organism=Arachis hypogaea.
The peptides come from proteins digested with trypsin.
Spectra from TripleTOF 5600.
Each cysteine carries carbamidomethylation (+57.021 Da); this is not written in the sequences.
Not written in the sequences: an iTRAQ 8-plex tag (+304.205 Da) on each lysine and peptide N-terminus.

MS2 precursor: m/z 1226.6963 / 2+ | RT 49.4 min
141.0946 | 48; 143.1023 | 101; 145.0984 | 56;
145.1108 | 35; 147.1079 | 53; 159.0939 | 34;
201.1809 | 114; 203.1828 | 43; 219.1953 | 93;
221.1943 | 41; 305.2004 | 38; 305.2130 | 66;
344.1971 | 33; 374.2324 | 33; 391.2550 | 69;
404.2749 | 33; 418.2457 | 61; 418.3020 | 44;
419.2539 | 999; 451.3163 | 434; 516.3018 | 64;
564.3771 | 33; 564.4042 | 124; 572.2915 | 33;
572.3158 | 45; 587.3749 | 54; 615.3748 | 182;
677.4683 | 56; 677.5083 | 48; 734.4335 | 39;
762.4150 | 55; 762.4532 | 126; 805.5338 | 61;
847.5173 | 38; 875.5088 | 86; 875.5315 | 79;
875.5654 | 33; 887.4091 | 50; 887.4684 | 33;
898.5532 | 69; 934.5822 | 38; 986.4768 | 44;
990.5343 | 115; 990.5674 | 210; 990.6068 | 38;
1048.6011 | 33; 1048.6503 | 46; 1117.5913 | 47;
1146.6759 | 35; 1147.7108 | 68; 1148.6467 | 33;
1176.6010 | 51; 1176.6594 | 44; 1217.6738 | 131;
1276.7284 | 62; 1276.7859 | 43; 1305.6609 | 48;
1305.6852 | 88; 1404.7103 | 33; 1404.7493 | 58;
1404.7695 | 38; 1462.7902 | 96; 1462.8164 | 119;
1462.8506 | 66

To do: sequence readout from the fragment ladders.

Precursor m/z 1226.6963 at 2+ works out to 2451.378 Da neutral mass.

y series read C-terminus first; origin at water plus a proton (19.018):
y1 451.3163: +432.2985 = K(+304.21)
y2 564.4042: +113.0879 = L/I
y4 805.5338: +241.1296 = a gap that fits L/I + Q (order open)
y5 934.5822: +129.0484 = E
y7 1147.7108: +213.1286 = a gap that fits G + R, or N + V (order open)
y9 1462.8164: +315.1056 = a gap that fits E + W (order open)
How far from the last y ion to MH+? 989.57 = residues left unassigned

b series from the N-terminal end, starting value H+ (1.007):
b1 419.2539: +418.2466 = N with the terminal +304.21
b2 516.3018: +97.0479 = P
b3 615.3748: +99.0730 = V
b4 762.4532: +147.0784 = F
b5 875.5315: +113.0783 = L/I
b6 990.5674: +115.0359 = D
b8 1305.6852: +315.1178 = a gap that fits E + W (order open)
b9 1404.7493: +99.0641 = V

b 1404.7493 plus y 934.5822 differs from the neutral mass plus two protons by 114.06 = N

Reading, N- to C-terminus: NPVFLD[315.1178 Da]VNE[241.1296 Da]LK (unresolved stretches are given as masses). L stands for leucine or isoleucine, which have the same mass.

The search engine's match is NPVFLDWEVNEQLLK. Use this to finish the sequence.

315.1178 = WE (calculated 315.122)
241.1296 = QL (calculated 241.143)
Calculated mass 2451.362 Da; observed 2451.378 Da.

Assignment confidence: confident, 99%
Fragment annotation: {"imm W": 159.09, "tag ion": 305.21, "internal PVF": 344.20, "a(1)": 391.26, "b(1)": 419.25, "y(1)": 451.32, "b(2)": 516.30, "y(2)": 564.40, "a(3)": 587.37, "b(3)": 615.37, "b(4)": 762.45, "y(4)": 805.53, "b(5)": 875.53, "y(5)": 934.58, "b(6)": 990.57, "y(6)": 1048.65, "y(7)": 1147.71, "precursor-H2O++": 1217.67, "y(8)": 1276.73, "b(8)": 1305.69, "b(9)": 1404.75, "y(9)": 1462.82}